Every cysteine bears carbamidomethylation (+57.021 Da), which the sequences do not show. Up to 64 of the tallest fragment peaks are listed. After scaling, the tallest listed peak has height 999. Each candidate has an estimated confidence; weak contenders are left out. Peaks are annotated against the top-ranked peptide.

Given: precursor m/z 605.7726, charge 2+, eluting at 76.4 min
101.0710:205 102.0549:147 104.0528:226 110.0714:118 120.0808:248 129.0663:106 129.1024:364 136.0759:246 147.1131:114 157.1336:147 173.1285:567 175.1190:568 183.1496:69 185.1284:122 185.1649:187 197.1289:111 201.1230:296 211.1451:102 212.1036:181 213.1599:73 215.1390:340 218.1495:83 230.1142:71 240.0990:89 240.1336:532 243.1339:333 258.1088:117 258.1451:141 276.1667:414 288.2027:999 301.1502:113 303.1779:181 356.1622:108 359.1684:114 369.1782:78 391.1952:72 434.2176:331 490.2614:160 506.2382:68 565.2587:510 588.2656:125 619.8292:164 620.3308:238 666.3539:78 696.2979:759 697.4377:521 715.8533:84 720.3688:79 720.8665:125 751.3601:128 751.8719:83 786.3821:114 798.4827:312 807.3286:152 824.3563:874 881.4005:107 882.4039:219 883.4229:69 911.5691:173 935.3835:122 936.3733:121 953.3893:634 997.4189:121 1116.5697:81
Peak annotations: 175.1190 is y1 +R; 303.1779 is y2 +Q; 434.2176 is y3 +M; 565.2587 is y4 +M; 696.2979 is y5 +M; 824.3563 is y6 +Q; 258.1451 is b3 +GSL; 807.3286 is y6-NH3; 935.3835 is y7-H2O; 936.3733 is y7-NH3; 240.1336 is b3-H2O; 369.1782 is b4-H2O; 101.0710 is imm(Q); 102.0549 is imm(E); 104.0528 is imm(M)
Sequence: GSLEQMMMQR
How sure: high
Mods: none
Elemental formula: C47H83N15O16S3
Error: +0.2 ppm
Explained intensity: 34%
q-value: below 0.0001
Measured neutral mass: 1209.531 Da
Residues whose order the peaks leave open: G1-L3
Probably mixed in: GTAALTPAVIAAR/2 at m/z 606.36, with 230.1142 is b3; 301.1502 is b4; 697.4377 is y7; 798.4827 is y8; 911.5691 is y9

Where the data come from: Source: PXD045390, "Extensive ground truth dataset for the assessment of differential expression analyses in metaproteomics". Peptides were produced with trypsin as the protease. The fragmentation method was HCD, and the measurements were made on Orbitrap Exploris 480.